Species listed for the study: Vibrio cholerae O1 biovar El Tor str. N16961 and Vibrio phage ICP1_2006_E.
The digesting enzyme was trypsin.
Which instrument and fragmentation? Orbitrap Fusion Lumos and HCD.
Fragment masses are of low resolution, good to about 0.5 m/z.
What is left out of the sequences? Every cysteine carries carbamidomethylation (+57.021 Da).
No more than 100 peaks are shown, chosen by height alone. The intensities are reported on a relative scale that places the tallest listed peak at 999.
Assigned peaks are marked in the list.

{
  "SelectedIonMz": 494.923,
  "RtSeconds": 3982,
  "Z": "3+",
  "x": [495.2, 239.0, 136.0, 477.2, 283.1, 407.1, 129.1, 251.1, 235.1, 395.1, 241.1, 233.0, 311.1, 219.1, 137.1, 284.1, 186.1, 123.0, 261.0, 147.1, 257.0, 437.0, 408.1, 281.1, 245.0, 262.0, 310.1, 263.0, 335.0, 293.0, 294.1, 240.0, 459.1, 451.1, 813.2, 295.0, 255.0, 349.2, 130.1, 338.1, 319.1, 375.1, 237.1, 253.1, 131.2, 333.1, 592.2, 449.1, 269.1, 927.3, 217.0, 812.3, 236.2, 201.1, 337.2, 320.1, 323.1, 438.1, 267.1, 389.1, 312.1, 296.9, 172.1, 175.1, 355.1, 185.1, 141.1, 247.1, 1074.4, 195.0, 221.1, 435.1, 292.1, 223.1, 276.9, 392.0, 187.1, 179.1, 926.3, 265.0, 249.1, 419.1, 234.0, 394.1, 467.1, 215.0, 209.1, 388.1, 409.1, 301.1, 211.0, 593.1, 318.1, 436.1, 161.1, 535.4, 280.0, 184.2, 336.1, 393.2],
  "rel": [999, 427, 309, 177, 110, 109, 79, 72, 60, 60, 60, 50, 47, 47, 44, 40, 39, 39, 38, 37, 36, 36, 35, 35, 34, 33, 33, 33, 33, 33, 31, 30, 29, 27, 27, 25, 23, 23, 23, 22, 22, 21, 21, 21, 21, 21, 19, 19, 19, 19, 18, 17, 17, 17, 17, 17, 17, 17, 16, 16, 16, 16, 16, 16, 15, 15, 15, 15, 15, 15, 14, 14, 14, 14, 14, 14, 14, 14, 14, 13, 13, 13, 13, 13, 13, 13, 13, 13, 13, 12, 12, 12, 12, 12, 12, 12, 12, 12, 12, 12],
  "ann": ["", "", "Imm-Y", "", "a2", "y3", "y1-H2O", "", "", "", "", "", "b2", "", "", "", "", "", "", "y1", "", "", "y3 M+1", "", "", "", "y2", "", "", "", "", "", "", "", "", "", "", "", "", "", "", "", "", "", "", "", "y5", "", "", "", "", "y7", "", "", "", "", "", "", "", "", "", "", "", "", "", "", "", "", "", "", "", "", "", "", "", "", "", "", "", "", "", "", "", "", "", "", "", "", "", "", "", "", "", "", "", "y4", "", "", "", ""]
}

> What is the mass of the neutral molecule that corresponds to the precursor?
The neutral mass is 1481.747 Da, from (m/z − 1.00728) × 3.

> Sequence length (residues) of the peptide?
It has 12 residues.

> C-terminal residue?
K, that is, lysine.

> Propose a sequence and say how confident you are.
FYVFNGYGKPYK
Estimated probability: 99%

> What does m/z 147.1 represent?
What appears at m/z 147.1 is y1, namely the last residue (K), charge 1+.

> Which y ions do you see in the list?
y1, y2, y3, y4, y5 and y7.